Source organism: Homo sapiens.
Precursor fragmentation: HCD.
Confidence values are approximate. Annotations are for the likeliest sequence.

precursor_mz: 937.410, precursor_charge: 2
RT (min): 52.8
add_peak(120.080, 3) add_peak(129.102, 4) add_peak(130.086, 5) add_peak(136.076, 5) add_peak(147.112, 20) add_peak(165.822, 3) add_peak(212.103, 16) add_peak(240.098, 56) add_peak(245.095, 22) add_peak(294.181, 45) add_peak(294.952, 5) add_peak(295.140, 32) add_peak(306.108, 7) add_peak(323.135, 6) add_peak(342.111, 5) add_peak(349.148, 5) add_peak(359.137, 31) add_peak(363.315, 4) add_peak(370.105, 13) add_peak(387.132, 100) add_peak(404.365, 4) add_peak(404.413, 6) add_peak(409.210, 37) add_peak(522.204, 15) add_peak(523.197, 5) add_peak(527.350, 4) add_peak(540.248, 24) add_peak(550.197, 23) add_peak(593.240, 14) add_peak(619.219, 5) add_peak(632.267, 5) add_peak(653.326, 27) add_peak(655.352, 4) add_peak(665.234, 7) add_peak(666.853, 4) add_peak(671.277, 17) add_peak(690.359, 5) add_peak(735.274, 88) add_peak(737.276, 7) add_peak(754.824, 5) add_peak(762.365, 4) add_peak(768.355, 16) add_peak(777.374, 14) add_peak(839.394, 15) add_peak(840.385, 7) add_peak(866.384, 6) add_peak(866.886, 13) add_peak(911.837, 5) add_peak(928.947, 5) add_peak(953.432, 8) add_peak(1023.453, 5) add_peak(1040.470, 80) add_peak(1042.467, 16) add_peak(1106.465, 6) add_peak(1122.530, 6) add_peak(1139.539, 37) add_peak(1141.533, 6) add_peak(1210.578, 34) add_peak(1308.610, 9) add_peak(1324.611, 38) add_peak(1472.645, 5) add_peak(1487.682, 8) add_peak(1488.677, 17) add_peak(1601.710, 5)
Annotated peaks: y_1 147.112 | y_2 294.181 | y_3 409.210 | y_4 540.248 | y_5 653.326 | y_6 768.355 | y_7 839.394 | y_8 953.432 | y_9 1040.470 | y_10 1139.539 | y_11 1210.578 | y_12 1324.611 | y_13 1487.682 | b_3 387.132 | b_4 550.197 | b_6 735.274 | b_10 1106.465 | y_1-H2O 129.102 | y_1-NH3 130.086 | y_9-NH3 1023.453 | y_14-NH3 1601.710 | b_3-NH3 370.105 | a_3 359.137 | a_4 522.204 | int. YNA 349.148 | immonium F 120.080 | immonium Y 136.076
Match: (+43.01)-N(+0.98)PMYNAVSNADLMDFK (firm)
Chemical formula: C80H120N20O28S2
Calculated mass: 1872.8022 Da
Matched intensity: 66%
Source protein: Natriuretic peptides A (NPPA, P01160)
Protein positions: 26-41
Precursor neutral mass: 1872.805 Da